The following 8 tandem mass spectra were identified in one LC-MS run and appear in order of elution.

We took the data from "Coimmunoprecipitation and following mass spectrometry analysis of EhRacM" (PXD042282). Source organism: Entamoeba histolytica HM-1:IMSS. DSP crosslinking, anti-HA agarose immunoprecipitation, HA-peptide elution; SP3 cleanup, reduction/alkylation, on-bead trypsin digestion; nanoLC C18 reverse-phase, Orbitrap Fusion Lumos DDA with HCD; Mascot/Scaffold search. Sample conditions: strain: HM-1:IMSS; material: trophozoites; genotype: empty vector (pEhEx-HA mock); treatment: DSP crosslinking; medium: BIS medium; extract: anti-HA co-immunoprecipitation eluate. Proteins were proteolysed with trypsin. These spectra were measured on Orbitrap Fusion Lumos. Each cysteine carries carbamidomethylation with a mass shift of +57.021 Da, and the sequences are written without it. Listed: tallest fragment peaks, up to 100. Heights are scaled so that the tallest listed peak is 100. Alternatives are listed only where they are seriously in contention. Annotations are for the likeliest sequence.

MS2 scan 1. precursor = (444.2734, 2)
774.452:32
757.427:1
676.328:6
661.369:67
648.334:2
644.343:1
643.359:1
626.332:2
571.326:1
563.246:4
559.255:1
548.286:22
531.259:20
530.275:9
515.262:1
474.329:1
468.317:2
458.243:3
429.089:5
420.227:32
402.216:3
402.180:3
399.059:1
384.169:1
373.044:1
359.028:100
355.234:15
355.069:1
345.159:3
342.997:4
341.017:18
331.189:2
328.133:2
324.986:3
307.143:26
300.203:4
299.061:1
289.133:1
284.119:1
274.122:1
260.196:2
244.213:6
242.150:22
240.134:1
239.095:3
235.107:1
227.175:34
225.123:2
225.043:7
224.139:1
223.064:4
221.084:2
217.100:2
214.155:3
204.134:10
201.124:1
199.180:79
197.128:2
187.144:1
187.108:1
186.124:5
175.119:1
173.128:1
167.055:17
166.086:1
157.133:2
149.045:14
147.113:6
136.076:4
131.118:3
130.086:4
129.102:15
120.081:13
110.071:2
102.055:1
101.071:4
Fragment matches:
147.11	y1
307.14	y2
420.23	y3
548.29	y4
661.37	y5
331.19	y5²⁺
774.45	y6
227.18	b2
468.32	b4
129.10	y1-H2O
130.09	y1-NH3
289.13	y2-H2O
402.22	y3-H2O
530.28	y4-H2O
531.26	y4-NH3
644.34	y5-NH3
757.43	y6-NH3
199.18	a2
214.16	IQ-CO internal
242.15	IQ internal
274.12	IC internal
355.23	IIQ internal
402.18	QIC internal
515.26	IQIC internal
101.07	imm Q
Best hit: IIIQICK
Confidence: firm
Error: +1.4 ppm; Bonds covered: 6 of 6; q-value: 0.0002; Protein match: Haloacid dehalogenase-like hydrolase, putative (EHI_149870, C4M9D2); Location: 90-96; Species: Entamoeba histolytica

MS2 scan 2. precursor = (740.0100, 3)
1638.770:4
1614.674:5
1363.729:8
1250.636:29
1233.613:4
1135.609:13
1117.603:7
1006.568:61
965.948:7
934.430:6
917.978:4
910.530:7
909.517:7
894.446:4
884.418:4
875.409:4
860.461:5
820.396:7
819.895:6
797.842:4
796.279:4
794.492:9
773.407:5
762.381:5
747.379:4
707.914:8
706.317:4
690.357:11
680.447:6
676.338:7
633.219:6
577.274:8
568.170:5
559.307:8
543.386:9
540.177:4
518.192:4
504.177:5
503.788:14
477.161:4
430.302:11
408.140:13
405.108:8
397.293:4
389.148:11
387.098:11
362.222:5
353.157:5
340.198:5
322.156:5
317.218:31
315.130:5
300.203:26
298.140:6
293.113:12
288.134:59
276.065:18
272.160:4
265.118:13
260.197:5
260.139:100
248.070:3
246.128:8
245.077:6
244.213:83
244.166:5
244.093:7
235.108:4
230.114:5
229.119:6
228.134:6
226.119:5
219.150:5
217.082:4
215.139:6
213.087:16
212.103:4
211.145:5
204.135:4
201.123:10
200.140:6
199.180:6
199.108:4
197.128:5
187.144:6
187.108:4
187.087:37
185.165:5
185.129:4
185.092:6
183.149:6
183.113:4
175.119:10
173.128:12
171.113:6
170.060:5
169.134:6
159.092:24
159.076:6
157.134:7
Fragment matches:
260.20	y2
317.22	y3
430.30	y4
543.39	y5
680.45	y6
794.49	y7
909.52	y8
1006.57	y9
503.79	y9²⁺
1135.61	y10
1250.64	y11
1363.73	y12
762.38	y13²⁺
1638.77	y14
819.90	y14²⁺
884.42	y15²⁺
965.95	y16²⁺
288.13	b2
1117.60	y10-H2O
559.31	y10-H2O²⁺
1233.61	y11-NH3
875.41	y15-H2O²⁺
260.14	a2
171.11	IG internal
185.09	PD-CO internal
201.12	LD-CO internal
213.09	PD internal
217.08	ED-CO internal
229.12	LD internal
245.08	ED internal
248.07	DC-CO internal
265.12	YE-CO internal
276.07	DC internal
293.11	YE internal
387.10	EDC-H2O internal
389.15	DCL internal
405.11	EDC internal
408.14	YED internal
504.18	DCLD internal
518.19	EDCL internal
568.17	YEDC internal
577.27	PDNHL internal
690.36	PDNHLI internal
159.09	imm W
820.40	y14²⁺+i
Best hit: TWYEDCLDEPDNHLIGLK
Confidence: firm
Error: +1.5 ppm; Bonds covered: 15 of 17; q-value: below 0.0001; Protein match: Uncharacterized protein (EHI_182570, C4LV38); Location: 110-127; Species: Entamoeba histolytica

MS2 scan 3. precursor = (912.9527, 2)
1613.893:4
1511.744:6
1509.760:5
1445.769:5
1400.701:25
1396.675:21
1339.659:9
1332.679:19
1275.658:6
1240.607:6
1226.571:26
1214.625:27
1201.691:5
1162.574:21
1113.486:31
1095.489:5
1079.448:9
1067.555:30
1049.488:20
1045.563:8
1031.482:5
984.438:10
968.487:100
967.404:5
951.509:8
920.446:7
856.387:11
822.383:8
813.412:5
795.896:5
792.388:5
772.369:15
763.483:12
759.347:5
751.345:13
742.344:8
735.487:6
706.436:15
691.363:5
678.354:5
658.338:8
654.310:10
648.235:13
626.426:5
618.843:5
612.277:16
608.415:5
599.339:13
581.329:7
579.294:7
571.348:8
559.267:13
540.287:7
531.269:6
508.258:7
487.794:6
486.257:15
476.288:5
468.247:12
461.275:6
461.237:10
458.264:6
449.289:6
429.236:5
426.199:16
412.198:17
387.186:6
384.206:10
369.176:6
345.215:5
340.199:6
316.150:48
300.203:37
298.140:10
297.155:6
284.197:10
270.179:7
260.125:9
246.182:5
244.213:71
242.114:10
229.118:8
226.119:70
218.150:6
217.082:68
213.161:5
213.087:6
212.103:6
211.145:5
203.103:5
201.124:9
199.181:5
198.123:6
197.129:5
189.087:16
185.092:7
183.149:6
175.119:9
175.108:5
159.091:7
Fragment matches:
246.18	y2
540.29	y4
742.34	y6
856.39	y7
984.44	y8
1113.49	y9
1226.57	y10
1339.66	y11
1396.68	y12
1509.76	y13
217.08	b2
316.15	b3
429.24	b4
486.26	b5
599.34	b6
476.29	y4-CH4SO
792.39	y7-CH4SO
920.45	y8-CH4SO
1049.49	y9-CH4SO
1095.49	y9-H2O
1162.57	y10-CH4SO
1275.66	y11-CH4SO
1332.68	y12-CH4SO
1445.77	y13-CH4SO
298.14	b3-H2O
468.25	b5-H2O
581.33	b6-H2O
951.51	b9-H2O
189.09	a2
458.26	a5
571.35	a6
284.20	LGL internal
Best hit: SEVLGLIEQNSDM[Oxidation]FVK
Confidence: firm
Error: -3.7 ppm; Bonds covered: 11 of 15; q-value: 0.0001; Protein match: pyruvate dehydrogenase (NADP(+)) (EHI_051060, C4LTX6); Location: 933-948; Species: Entamoeba histolytica

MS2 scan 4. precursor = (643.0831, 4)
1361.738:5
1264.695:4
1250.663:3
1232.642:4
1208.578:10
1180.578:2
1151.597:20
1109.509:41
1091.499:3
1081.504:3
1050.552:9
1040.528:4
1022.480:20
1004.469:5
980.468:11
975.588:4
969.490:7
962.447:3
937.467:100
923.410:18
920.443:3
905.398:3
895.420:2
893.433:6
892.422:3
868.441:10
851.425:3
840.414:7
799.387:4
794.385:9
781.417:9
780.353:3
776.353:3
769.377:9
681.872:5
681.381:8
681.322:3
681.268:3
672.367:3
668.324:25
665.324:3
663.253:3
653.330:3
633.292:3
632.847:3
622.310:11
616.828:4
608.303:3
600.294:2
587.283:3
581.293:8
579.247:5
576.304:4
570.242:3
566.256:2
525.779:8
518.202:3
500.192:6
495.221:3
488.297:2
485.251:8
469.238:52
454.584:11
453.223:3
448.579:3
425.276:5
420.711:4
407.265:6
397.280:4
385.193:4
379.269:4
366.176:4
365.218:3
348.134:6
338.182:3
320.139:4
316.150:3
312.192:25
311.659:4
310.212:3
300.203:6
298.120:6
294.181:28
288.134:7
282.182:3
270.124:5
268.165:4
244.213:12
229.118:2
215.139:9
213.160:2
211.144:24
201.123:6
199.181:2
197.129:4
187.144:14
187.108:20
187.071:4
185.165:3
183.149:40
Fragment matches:
338.18	y2
485.25	y3
622.31	y4
311.66	y4²⁺
769.38	y5
385.19	y5²⁺
840.41	y6
420.71	y6²⁺
937.47	y7
469.24	y7²⁺
1050.55	y8
525.78	y8²⁺
1151.60	y9
576.30	y9²⁺
1264.70	y10
632.85	y10²⁺
1361.74	y11
454.58	y11³⁺
187.11	b2
316.15	b3
681.32	b6
851.43	b8
980.47	b9
1109.51	b10
1208.58	b11
920.44	y7-NH3
672.37	y11-H2O²⁺
1232.64	y21-H2O²⁺
1091.50	b10-H2O
653.33	a6
1180.58	a11
183.15	PL-CO internal
187.07	GE internal
187.14	LT-CO internal
197.13	VP internal
201.12	VE-CO internal
211.14	PL internal
215.14	LT internal
229.12	VE internal
282.18	LPA internal
294.18	PLT-H2O internal
310.21	VPL internal
312.19	PLT internal
366.18	IDH internal
425.28	PLTL internal
453.22	PAFH internal
495.22	EIDH internal
600.29	PAFHF internal
Best hit: SVEIDHLGEEVPLTLPAFHFYR
Confidence: firm
Error: +0.8 ppm; Bonds covered: 16 of 21; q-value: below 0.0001; Protein match: Twinfilin (EHI_186770, C4LVP4); Location: 224-245; Species: Entamoeba histolytica

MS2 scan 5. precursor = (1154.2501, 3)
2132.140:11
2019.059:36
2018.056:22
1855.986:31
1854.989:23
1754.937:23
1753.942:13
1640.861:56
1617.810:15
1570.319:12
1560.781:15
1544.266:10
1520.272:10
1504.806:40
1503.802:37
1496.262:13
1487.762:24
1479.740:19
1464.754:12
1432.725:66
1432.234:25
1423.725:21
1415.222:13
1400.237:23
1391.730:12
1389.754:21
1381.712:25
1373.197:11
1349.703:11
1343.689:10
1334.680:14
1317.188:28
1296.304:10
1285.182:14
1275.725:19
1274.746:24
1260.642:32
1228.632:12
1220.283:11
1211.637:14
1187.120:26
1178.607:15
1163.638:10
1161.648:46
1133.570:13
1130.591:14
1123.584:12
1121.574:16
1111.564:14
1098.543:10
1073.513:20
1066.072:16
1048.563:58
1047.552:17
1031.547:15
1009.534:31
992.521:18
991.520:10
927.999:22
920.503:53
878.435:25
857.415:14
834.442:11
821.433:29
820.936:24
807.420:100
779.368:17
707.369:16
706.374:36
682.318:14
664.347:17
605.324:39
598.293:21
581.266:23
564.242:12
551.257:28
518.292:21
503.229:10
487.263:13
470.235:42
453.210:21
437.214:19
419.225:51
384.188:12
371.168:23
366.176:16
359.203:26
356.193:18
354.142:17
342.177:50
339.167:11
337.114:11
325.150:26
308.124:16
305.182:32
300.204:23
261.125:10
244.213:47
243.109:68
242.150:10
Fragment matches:
305.18	y3
419.23	y4
518.29	y5
605.32	y6
706.37	y7
807.42	y8
920.50	y9
1048.56	y10
1161.65	y11
1389.75	y13
1503.80	y14
1640.86	y15
820.94	y15²⁺
1753.94	y16
1854.99	y17
928.00	y17²⁺
2018.06	y18
1009.53	y18²⁺
1066.07	y19²⁺
1187.12	y21²⁺
1260.64	y22²⁺
1317.19	y23²⁺
1381.71	y24²⁺
1432.23	y25²⁺
1496.26	y26²⁺
342.18	b3
470.24	b4
598.29	b5
1031.55	y10-NH3
1178.61	y21-NH3²⁺
1285.18	y23-CH4SO²⁺
1349.70	y24-CH4SO²⁺
1373.20	y24-NH3²⁺
1400.24	y25-CH4SO²⁺
1423.73	y25-NH3²⁺
325.15	b3-NH3
453.21	b4-NH3
581.27	b5-NH3
682.32	b6-NH3
242.15	QI internal
243.11	NQ internal
261.13	LM[Oxidation] internal
356.19	LNQ internal
371.17	NQQ internal
503.23	LM[Oxidation]NQ internal
821.43	y15²⁺+i
1432.73	y25²⁺+i
1504.81	y14+i
1754.94	y16+i
1855.99	y17+i
2019.06	y18+i
Best hit: NLNQQTELM[Oxidation]NQIYTLHNDILQITTSVNGTK
Confidence: firm
Error: -0.6 ppm; Bonds covered: 23 of 29; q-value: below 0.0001; Protein match: BRO1 domain-containing protein (EHI_167710, C4M7Z2); Location: 582-611; Species: Entamoeba histolytica

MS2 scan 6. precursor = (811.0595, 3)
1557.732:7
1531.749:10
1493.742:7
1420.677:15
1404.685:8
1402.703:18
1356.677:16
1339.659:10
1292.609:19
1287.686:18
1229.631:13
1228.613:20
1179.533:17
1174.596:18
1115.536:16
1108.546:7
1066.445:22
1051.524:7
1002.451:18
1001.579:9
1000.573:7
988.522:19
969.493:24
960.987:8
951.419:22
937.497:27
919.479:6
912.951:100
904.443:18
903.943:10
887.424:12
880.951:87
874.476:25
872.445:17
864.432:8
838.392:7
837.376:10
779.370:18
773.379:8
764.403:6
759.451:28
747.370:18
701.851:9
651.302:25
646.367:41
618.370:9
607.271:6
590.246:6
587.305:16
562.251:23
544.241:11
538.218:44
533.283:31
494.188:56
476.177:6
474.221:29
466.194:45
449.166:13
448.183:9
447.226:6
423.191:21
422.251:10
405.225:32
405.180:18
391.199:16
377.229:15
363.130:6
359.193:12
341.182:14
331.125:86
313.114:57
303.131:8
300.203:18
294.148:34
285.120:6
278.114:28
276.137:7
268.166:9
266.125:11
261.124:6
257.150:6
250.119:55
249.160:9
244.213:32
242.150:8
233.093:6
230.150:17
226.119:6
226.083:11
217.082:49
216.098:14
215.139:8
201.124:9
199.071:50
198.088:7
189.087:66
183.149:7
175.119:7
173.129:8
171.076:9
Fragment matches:
294.15	y2
423.19	y3
538.22	y4
651.30	y5
837.38	y6
951.42	y7
1066.45	y8
1179.53	y9
1292.61	y10
1420.68	y11
1557.73	y12
779.37	y12²⁺
864.43	y14²⁺
912.95	y15²⁺
969.49	y16²⁺
217.08	b2
331.13	b3
494.19	b4
607.27	b5
230.15	y2-CH4SO
276.14	y2-H2O
359.19	y3-CH4SO
405.18	y3-H2O
474.22	y4-CH4SO
587.31	y5-CH4SO
773.38	y6-CH4SO
887.42	y7-CH4SO
1002.45	y8-CH4SO
1115.54	y9-CH4SO
1228.61	y10-CH4SO
1356.68	y11-CH4SO
1493.74	y12-CH4SO
747.37	y12-CH4SO²⁺
880.95	y15-CH4SO²⁺
903.94	y15-H2O²⁺
904.44	y15-NH3²⁺
937.50	y16-CH4SO²⁺
960.99	y16-NH3²⁺
199.07	b2-H2O
313.11	b3-H2O
476.18	b4-H2O
590.25	b5-NH3
189.09	a2
303.13	a3
466.19	a4
198.09	TN-H2O internal
216.10	TN internal
242.15	QL internal
250.12	NY-CO internal
266.13	HQ internal
268.17	LPG internal
278.11	NY internal
391.20	NYL internal
405.23	PGLH internal
533.28	PGLHQ internal
544.24	WIDE internal
646.37	PGLHQL internal
Best hit: DTNYLPGLHQLIDNWIDEM[Oxidation]K
Confidence: firm
Error: +1.7 ppm; Bonds covered: 16 of 19; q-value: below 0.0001; Protein match: Radical SAM domain protein (EHI_068170, C4LU10); Location: 201-220; Species: Entamoeba histolytica

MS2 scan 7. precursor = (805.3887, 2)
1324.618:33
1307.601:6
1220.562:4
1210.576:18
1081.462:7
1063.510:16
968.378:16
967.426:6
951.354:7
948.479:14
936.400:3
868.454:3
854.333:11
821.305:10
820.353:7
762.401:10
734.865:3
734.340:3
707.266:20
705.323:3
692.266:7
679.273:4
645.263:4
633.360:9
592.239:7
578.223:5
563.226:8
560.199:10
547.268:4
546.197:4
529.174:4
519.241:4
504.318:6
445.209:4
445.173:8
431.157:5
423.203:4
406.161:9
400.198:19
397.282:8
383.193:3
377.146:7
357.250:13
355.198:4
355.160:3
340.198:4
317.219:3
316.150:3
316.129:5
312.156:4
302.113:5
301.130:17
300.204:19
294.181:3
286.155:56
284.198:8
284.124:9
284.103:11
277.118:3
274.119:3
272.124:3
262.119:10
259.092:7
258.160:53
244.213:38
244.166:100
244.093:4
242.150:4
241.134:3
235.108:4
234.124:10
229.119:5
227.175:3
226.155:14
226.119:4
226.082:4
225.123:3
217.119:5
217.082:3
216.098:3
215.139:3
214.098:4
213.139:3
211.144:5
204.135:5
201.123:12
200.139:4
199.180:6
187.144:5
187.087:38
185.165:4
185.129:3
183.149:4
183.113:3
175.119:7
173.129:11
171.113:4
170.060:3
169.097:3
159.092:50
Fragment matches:
244.17	y2
357.25	y3
504.32	y4
633.36	y5
762.40	y6
948.48	y7
1063.51	y8
1210.58	y9
1324.62	y10
286.16	b2
400.20	b3
547.27	b4
226.16	y2-H2O
1307.60	y10-NH3
645.26	b5-NH3
258.16	a2
183.15	IP-CO internal
211.14	IP internal
234.12	NF-CO internal
259.09	EE internal
262.12	NF internal
274.12	DW-CO internal
277.12	EF internal
301.13	WN internal
302.11	DW internal
316.13	WE internal
377.15	NFD internal
406.16	EEF internal
431.16	DWE internal
445.17	WEE internal
519.24	EEFI internal
560.20	DWEE internal
563.23	WNFD internal
578.22	FDWE internal
592.24	WEEF internal
159.09	imm W
Best hit: VWNFDWEEFIPK
Confidence: firm
Error: +1.0 ppm; Bonds covered: 9 of 11; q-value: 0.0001; Protein match: Phospholipase B-like (EHI_118820, C4LYN0); Location: 541-552; Species: Entamoeba histolytica

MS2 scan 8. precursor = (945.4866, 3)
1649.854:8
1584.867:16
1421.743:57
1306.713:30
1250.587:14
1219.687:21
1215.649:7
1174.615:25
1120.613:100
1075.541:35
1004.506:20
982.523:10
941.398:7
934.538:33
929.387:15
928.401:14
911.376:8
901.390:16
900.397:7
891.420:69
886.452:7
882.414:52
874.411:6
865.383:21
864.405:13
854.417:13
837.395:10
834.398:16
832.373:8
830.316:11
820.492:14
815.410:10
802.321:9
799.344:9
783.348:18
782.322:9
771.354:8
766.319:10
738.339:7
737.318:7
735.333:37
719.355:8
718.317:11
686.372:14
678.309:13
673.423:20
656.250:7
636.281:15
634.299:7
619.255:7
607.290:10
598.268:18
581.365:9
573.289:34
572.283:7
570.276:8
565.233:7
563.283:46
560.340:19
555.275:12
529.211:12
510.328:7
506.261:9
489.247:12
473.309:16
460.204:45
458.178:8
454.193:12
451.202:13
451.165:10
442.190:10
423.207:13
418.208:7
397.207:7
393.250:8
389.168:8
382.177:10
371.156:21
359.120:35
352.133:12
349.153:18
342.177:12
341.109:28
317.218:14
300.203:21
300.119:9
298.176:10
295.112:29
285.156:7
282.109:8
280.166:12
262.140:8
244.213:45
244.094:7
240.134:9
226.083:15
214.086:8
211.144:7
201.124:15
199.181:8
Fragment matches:
262.14	y2
506.26	y4
563.28	y5
678.31	y6
735.33	y7
834.40	y8
891.42	y9
1004.51	y10
1075.54	y11
1174.62	y12
1584.87	y16
389.17	b4
460.20	b5
573.29	b6
686.37	b7
815.41	b8
886.45	b9
1250.59	b12
300.12	b3-H2O
371.16	b4-H2O
442.19	b5-H2O
555.28	b6-H2O
280.17	PLS-H2O internal
298.18	PLS internal
510.33	PLSIV internal
581.37	PLSIVA internal
Best hit: DTTAAIIEASNYPLSIVAIGVGDGPFDK
Confidence: firm
Error: -0.2 ppm; Bonds covered: 17 of 27; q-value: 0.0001; Protein match: Uncharacterized protein (EHI_137110, C4M5Y9); Location: 187-214; Species: Entamoeba histolytica